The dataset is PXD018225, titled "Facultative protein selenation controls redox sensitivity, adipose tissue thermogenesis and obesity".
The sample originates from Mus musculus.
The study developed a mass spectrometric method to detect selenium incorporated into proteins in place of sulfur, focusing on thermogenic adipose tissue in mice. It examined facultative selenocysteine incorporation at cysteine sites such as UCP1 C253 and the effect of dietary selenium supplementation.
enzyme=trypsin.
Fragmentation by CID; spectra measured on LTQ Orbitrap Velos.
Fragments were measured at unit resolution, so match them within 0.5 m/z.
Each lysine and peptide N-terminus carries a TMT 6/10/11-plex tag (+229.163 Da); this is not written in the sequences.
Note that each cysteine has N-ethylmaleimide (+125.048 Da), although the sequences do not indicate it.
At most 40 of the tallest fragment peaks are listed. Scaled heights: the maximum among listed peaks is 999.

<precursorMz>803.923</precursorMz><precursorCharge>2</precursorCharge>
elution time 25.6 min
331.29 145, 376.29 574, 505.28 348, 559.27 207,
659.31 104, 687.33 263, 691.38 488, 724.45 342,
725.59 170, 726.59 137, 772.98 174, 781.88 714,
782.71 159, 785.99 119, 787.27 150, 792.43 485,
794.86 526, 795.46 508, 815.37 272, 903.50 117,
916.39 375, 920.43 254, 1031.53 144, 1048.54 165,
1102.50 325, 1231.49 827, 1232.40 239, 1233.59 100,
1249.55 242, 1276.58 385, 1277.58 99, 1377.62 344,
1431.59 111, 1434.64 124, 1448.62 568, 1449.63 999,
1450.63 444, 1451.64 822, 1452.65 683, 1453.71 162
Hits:
  TCQQTWEK (confidence 0.99)
Protein: V-type proton ATPase subunit C 1 (Atp6v1c1, Q9Z1G3)
Residues: 14-21
Measured neutral mass: 1605.831 Da
Labelled peaks: 1231.49 -> b7+; 376.29 -> y1+; 794.86 -> p-H2O++; 691.38 -> y3+; 792.43 -> y4+; 1276.58 -> y7+; 916.39 -> b5+; 505.28 -> y2+; 1102.50 -> b6+; 815.37 -> b4+; 687.33 -> b3+; 920.43 -> y5+; 1232.40 -> b7+ iso1; 559.27 -> b2+; 1048.54 -> y6+; 331.29 -> b1+; 1031.53 -> y6-NH3+; 903.50 -> y5-NH3+; 659.31 -> a3+; 1277.58 -> y7+ iso1